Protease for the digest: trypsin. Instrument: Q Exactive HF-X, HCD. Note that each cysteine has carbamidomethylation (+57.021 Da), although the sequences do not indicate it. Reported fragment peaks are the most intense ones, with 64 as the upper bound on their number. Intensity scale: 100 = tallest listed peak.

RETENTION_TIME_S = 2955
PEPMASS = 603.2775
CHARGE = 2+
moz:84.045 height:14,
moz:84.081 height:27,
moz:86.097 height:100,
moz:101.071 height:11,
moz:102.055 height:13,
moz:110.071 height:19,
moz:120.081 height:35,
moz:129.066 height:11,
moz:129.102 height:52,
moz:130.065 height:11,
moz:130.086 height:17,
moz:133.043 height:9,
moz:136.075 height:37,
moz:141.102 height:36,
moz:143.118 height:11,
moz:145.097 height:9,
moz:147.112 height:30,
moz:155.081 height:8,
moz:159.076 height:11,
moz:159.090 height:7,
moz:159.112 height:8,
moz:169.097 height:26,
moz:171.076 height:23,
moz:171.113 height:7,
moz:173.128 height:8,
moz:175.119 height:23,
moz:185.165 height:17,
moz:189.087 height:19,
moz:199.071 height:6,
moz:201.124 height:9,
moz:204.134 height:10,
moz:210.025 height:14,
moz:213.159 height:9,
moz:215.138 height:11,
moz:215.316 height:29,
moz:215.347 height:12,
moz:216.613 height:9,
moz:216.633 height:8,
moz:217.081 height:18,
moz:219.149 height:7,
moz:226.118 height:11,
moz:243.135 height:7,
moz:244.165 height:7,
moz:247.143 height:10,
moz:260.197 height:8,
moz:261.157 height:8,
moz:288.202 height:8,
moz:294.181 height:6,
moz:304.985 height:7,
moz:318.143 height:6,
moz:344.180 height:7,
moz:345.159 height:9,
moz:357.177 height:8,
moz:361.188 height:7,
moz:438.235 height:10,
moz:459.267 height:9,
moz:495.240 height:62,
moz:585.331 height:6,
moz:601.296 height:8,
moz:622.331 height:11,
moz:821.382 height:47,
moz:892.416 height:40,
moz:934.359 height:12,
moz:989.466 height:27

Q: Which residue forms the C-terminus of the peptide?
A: K = lysine.

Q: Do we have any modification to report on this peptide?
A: None.

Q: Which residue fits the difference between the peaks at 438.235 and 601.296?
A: The gap equals 163.061 and corresponds to tyrosine (Y), which has a residue mass of 163.063.

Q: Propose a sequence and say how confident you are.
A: TDPAGYYSGFK
Probability correct: 99%

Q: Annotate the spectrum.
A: 495.24 is y9^2+; 129.10 is y1-H2O; 821.38 is y7; 892.42 is y8; 136.08 is imm. Y; 120.08 is imm. F; 147.11 is y1; 84.08 is imm. K-NH3; 989.47 is y9; 189.09 is a2; 217.08 is b2; 130.09 is y1-NH3; 226.12 is internal PAG; 438.24 is y4; 601.30 is y5; 199.07 is b2-H2O; 294.18 is y2

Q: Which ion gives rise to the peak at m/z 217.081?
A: m/z 217.081: b2, the first 2 residues (TD), charge 1+.

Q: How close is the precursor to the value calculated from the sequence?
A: Referenced to the computed m/z of 603.2773, the error is +0.3 ppm.